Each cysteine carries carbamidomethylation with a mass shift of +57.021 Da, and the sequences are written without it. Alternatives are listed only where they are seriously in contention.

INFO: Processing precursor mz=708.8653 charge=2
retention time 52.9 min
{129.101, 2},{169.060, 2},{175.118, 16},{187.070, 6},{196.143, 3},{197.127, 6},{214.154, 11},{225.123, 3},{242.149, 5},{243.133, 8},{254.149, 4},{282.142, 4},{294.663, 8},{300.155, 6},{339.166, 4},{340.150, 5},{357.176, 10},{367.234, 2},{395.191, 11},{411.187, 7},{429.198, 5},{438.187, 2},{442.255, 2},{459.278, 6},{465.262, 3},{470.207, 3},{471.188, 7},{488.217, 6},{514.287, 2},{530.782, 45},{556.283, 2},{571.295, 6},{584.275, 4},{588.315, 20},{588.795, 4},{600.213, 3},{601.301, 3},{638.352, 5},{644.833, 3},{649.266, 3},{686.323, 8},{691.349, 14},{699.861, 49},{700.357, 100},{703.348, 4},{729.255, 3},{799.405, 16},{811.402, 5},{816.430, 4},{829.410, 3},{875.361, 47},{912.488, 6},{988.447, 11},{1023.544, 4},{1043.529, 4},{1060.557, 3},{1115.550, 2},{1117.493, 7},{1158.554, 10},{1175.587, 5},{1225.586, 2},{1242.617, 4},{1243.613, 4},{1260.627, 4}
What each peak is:
y1 175.118
a2 214.154
b2-NH3 225.123
b2 242.149
b3-H2O 339.166
b3-NH3 340.150
b3 357.176
y3-NH3 442.255
y3 459.278
y7 2+ 465.262
b4-H2O 470.207
b4-NH3 471.188
b4 488.217
y8 2+ 530.782
y4-NH3 571.295
b5-NH3 584.275
y4 588.315
b5 601.301
y10 2+ 644.833
y5-NH3 686.323
parent-H2O 2+ 699.861
parent-NH3 2+ 700.357
y5 703.348
y6-NH3 799.405
b7-H2O 811.402
y6 816.430
b7 829.410
y7-NH3 912.488
y8-NH3 1043.529
y8 1060.557
y9-NH3 1158.554
y9 1175.587
b10-NH3 1225.586
b10 1242.617
b10 iso1 1243.613
Match: QLDMILDEQRR [99%]
PTMs: none; Calculated monoisotopic mass: 1415.7191 Da; Error: -2.2 ppm; Share of listed intensity explained: 68%; Backbone bonds with an ion: 9 of 10; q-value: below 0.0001; Protein: Protein ERGIC-53 (LMAN1, P49257); Position in protein: 351-361; Measured neutral mass: 1415.716 Da; Stretches of unproven order: Q9-R10
Probable co-eluting peptide: EGLELPEDEEEK (2+, m/z 708.82): b2 187.070, b3 300.155, b4 429.198, y5 649.266, y7 875.361, y8 988.447, y9 1117.493

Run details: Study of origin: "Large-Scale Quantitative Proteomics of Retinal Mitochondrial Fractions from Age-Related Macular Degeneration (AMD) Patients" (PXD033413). Sample species: Homo sapiens. Sample details: material: retinal pigment epithelium, organelle-enriched fraction; clinical group: no AMD (Minnesota Grading System stage 1). The peptides result from digestion with trypsin. Spectra from Orbitrap Fusion Lumos.